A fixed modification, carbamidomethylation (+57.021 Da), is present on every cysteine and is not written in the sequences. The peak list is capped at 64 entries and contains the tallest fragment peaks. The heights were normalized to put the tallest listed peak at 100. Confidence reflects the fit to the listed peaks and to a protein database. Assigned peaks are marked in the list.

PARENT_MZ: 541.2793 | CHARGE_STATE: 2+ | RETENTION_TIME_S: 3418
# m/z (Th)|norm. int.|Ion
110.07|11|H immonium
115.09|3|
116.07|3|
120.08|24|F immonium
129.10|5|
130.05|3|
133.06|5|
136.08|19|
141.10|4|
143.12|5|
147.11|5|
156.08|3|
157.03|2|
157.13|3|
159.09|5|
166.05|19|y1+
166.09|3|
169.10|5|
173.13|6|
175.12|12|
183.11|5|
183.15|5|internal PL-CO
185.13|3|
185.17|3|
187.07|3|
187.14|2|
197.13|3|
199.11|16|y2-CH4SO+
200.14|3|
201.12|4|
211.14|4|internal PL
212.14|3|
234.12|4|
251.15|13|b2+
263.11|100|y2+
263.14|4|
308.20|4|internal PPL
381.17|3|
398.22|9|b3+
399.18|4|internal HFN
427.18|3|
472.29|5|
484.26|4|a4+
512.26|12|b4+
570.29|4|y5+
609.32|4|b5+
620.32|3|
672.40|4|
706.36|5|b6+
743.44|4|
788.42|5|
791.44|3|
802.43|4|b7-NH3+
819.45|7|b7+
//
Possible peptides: {"IHFNPPLPM(ox)": "strong, 95%"}
Modified residues: oxidation on M9
Elemental formula: C51H76N12O12S
Explained intensity: 61%
Cleavages seen: 7 of 8
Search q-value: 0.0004
Species: Homo sapiens
Observed mass: 1080.544 Da
Peptide ends: one end was not made by the enzyme
Order not shown by the fragments: I1-H2

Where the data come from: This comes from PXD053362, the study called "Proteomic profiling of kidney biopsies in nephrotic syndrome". The sample was prepared from Homo sapiens. Sample details: material: laser-microdissected kidney biopsy tissue (FFPE); clinical group: idiopathic nephrotic syndrome. enzyme=trypsin. Instrument = Orbitrap Exploris 480; fragmentation = HCD.